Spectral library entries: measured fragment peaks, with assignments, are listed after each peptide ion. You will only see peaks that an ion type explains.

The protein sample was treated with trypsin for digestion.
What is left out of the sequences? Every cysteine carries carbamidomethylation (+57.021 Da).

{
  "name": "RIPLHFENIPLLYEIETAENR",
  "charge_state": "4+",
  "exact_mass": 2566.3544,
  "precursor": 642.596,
  "mz_values": [243.135, 272.138, 277.156, 289.167, 309.199, 324.231, 401.184, 406.199, 418.211, 472.226, 480.335, 489.241, 590.288, 617.390, 701.320, 719.331, 764.449, 814.406, 832.415, 893.502, 943.438, 961.457, 990.530, 1007.541, 1092.632, 1120.626, 1124.517, 1217.686, 1302.772, 1330.761, 1415.856, 1443.852, 1606.913, 1735.953],
  "intensity_values": [36, 30, 33, 138, 36, 103, 27, 33, 177, 23, 76, 265, 655, 155, 217, 999, 32, 39, 691, 55, 80, 360, 31, 112, 153, 486, 151, 206, 63, 678, 71, 526, 117, 276],
  "ion": ["int EI", "y2-NH3", "int LY", "y2", "b5²⁺", "int IPL", "y3-NH3", "int LYE", "y3", "y8-H2O²⁺", "b4", "y4", "y5", "b5", "y6-H2O", "y6", "b6", "y7-H2O", "y7", "b7", "y8-H2O", "y8", "b8-NH3", "b8", "a9", "b9", "y9", "b10", "a11", "b11", "a12", "b12", "b13", "b14"]
}
Estimated confidence: 99%

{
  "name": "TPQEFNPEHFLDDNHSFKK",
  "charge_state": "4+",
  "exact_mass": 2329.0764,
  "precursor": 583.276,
  "mz_values": [110.071, 120.080, 129.102, 130.087, 147.112, 171.114, 355.163, 422.279, 456.207, 509.308, 603.269, 616.269, 685.337, 694.336, 699.315, 700.293, 717.316, 760.411, 943.414, 990.459, 1103.547, 1250.639, 1570.671, 1613.768, 2113.984, 2229.055, 2330.083],
  "intensity_values": [274, 171, 171, 89, 162, 95, 102, 68, 82, 251, 105, 242, 85, 197, 137, 120, 227, 106, 130, 246, 120, 82, 84, 113, 259, 175, 999],
  "ion": ["H immonium", "F immonium", "y1-H2O", "y1-NH3", "y1", "a2", "int PQE", "y3", "b4", "y4", "b5", "int PQEFN", "y11-H2O²⁺", "y11²⁺", "b6-H2O", "b6-NH3", "b6", "y6", "b8", "y8", "y9", "y10", "b13", "y13", "y17-H2O", "y18", "precursor"]
}
Estimated confidence: 99%

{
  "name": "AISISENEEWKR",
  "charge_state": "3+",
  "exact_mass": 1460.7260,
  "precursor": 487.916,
  "mz_values": [157.134, 185.130, 539.253, 600.333, 618.333, 729.364, 747.377, 861.422, 973.454, 990.450, 1059.488, 1060.467, 1077.487, 1190.598, 1277.615],
  "intensity_values": [403, 98, 342, 61, 107, 305, 126, 195, 49, 147, 36, 88, 598, 74, 999],
  "ion": ["a2", "b2", "y8²⁺", "y4-H2O", "y4", "y5-H2O", "y5", "y6", "b9", "y7", "y8-H2O", "y8-NH3", "y8", "y9", "y10"]
}
Estimated confidence: 99%

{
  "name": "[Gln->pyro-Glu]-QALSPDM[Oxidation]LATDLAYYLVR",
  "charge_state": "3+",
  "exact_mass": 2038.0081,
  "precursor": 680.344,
  "mz_values": [136.078, 175.121, 201.125, 257.163, 263.068, 296.161, 360.122, 365.181, 383.194, 387.273, 440.216, 480.247, 544.244, 550.339, 713.396, 742.312, 784.435, 855.381, 897.510, 926.428, 1012.532, 1113.596, 1142.508, 1184.621, 1255.591, 1297.721, 1638.808, 1656.836],
  "intensity_values": [106, 48, 58, 48, 39, 145, 273, 77, 353, 135, 79, 58, 125, 503, 999, 128, 691, 124, 245, 174, 215, 396, 48, 203, 39, 93, 87, 155],
  "ion": ["Y immonium", "y1", "int LS", "y2-NH3", "int DM[Oxidation]", "b3", "int PDM[Oxidation]", "b4-H2O", "b4", "y3", "int YYL", "b5", "int PDM[Oxidation]LA", "y4", "y5", "b7", "y6", "b8", "y7", "b9", "y8", "y9", "b11", "y10", "b12", "y11", "y14-H2O", "y14"]
}
Estimated confidence: 99%